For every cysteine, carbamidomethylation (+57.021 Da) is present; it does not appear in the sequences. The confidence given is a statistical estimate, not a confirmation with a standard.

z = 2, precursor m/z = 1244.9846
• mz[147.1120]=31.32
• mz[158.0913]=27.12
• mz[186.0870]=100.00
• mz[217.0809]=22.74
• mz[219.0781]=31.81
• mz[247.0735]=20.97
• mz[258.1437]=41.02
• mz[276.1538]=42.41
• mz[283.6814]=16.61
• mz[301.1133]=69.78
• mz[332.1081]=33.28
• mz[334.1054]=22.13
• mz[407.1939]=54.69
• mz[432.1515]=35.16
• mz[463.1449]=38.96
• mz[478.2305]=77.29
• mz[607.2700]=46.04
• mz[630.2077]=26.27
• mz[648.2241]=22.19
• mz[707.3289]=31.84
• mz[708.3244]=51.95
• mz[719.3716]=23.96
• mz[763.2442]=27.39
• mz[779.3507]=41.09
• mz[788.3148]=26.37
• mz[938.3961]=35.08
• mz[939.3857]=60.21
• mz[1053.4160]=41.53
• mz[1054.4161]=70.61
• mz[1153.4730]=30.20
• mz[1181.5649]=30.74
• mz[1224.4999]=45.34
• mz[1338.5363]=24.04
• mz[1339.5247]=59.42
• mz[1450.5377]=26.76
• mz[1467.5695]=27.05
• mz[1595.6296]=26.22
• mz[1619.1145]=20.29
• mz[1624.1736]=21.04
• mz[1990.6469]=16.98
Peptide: NADMSEDMQQDAVDCATQ(deam)AMEK
Chance of being right: 99%
Lower-ranked matches: n/a
Chemical formula: C95H153N27O43S4
Theoretical neutral mass: 2487.9498 Da
Share of listed intensity explained: 77%
Cleavages seen: 18 of 21
Stretches of unproven order: N1-A2, S5-E6
Marked peaks: 147.1120: y1, 158.0913: a2, 186.0870: b2, 217.0809: internal-SE, 219.0781: internal-MS, 247.0735: internal-DM, 258.1437: y2-H2O, 276.1538: y2, 301.1133: b3, 332.1081: internal-SED, 334.1054: internal-DMS, 407.1939: y3, 432.1515: b4, 463.1449: internal-DMSE, 478.2305: y4, 607.2700: y5, 630.2077: b6-H2O, 648.2241: b6, 708.3244: y6, 763.2442: b7, 779.3507: y7, 939.3857: y8, 1054.4161: y9, 1153.4730: y10, 1224.4999: y11, 1339.5247: y12, 1595.6296: y14

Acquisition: Species: Homo sapiens. The sample: clinical group: histologically normal; time: adult; material: retina; extract: basic reversed-phase peptide fractionation; method: basic reversed-phase fractionation, LTQ Orbitrap Elite; fraction: 19. The enzyme used for digestion was trypsin. For these spectra the fragmentation method was HCD.